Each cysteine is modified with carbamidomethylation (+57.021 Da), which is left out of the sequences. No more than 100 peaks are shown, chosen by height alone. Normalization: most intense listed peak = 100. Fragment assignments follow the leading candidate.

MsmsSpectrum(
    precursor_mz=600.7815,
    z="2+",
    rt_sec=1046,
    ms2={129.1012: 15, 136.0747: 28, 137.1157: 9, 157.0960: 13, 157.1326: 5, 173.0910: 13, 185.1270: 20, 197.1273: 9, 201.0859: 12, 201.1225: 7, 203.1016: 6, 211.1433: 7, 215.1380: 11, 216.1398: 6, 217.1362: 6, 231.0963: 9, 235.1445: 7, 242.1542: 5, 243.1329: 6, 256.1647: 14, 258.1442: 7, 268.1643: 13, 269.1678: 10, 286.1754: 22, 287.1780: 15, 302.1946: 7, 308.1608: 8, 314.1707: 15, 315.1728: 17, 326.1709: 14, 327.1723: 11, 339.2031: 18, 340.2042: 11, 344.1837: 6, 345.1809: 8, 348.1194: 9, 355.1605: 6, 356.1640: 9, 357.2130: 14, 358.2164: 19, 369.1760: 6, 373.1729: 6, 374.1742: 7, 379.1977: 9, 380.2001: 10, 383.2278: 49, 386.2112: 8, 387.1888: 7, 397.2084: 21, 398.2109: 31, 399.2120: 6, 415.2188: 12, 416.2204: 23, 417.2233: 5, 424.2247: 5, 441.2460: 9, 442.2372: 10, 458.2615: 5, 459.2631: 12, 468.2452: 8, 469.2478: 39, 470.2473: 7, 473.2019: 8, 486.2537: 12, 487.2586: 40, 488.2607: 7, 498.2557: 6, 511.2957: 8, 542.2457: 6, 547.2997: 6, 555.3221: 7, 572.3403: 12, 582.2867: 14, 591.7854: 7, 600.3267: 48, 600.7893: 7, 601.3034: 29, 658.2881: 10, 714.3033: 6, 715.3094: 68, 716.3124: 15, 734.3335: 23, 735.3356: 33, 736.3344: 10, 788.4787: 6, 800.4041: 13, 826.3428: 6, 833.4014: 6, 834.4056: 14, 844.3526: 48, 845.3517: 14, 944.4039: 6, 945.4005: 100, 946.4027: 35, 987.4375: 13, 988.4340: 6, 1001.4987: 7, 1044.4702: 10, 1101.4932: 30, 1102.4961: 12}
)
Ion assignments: 185.1270 [y1] | 286.1754 [y2] | 383.2278 [y3] | 498.2557 [y4] | 658.2881 [y5] | 715.3094 [y6] | 844.3526 [y7] | 945.4005 [y8] | 473.2019 [y8^2+] | 1044.4702 [y9] | 1101.4932 [y10] | 157.0960 [b2] | 256.1647 [b3] | 357.2130 [b4] | 486.2537 [b5] | 268.1643 [y2-H2O] | 826.3428 [y7-H2O] | 542.2457 [y10-H2O^2+] | 339.2031 [b4-H2O] | 468.2452 [b5-H2O] | 129.1012 [a2] | 458.2615 [a5] | 591.7854 [precursor-H2O^2+] | 258.1442 [internal GVT] | 387.1888 [internal GVTE] | 716.3124 [y6 M+1] | 845.3517 [y7 M+1] | 946.4027 [y8 M+1] | 1102.4961 [y10 M+1]
Matches:
1. VGVTEGCDPTR(+10.01): very strong, 99%
PTMs: a heavy SILAC label on R11
Formula: C41[13C]6H79N11[15N]4O19S
Precursor mass error: +0.4 ppm
Matched intensity: 41%
Bond coverage: 10 of 10
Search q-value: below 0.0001
Residues the ladder does not order: none

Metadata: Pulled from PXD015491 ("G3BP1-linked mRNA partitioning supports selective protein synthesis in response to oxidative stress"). Sample organism: Homo sapiens. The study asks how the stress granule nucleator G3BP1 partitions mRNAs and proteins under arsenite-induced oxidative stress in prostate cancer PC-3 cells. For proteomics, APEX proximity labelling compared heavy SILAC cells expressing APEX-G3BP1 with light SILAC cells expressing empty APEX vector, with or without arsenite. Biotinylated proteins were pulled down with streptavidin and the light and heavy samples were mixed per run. Experimental condition: strain: PC-3; material: cells; extract: streptavidin pull-down of APEX-biotinylated proteins; silac mix: light empty-vector APEX control and heavy APEX-G3BP1. Enzyme used for proteolysis: trypsin. Precursors were fragmented using HCD; instrument: Orbitrap Fusion Lumos.